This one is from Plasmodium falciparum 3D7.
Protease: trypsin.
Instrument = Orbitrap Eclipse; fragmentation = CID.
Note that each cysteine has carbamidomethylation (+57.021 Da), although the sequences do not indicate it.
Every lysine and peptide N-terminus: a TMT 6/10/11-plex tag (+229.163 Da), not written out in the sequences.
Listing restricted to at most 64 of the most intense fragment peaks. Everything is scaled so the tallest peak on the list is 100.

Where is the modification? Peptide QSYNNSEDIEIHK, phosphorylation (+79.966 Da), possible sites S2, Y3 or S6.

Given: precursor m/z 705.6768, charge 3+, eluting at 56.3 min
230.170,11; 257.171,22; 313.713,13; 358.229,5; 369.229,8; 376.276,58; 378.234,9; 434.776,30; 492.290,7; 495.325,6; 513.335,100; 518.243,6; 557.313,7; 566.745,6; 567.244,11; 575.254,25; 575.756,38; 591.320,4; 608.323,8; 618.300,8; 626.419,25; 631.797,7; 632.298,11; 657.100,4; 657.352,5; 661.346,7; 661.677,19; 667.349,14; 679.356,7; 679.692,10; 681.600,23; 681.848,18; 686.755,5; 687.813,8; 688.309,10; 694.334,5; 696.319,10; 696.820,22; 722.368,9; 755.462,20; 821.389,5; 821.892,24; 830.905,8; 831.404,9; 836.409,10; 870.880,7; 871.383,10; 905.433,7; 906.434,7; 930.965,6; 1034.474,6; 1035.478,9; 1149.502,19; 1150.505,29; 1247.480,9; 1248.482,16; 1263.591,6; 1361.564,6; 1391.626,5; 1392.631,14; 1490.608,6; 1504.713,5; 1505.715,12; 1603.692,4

So it is S6: QSYNNS(+79.97)EDIEIHK. b3 at 608.323, b4 at 722.368 and b5 at 836.409 can be explained by S6 but not by Y3. Checked against b3 at 608.323, b4 at 722.368 and b5 at 836.409: S6 fits, no fit for S2.

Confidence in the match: 0.99
Fragment annotation: 376.276 (y1); 513.335 (y2); 257.171 (y2(2+)); 626.419 (y3); 313.713 (y3(2+)); 755.462 (y4); 378.234 (y4(2+)); 434.776 (y5(2+)); 492.290 (y6(2+)); 358.229 (b1); 608.323 (b3); 722.368 (b4); 836.409 (b5); 1247.480 (b8); 495.325 (y2-18); 369.229 (y4-18(2+)); 591.320 (y8-98(2+)); 631.797 (y8-17(2+)); 870.880 (y12-17(2+)); 905.433 (b6-98); 1034.474 (b7-98); 1149.502 (b8-98); 1391.626 (b10-98); 1504.713 (b11-98); 821.389 (b12-98(2+)); 230.170 (cleaved tag); 871.383 (y12-17(2+)+i); 906.434 (b6-98+i)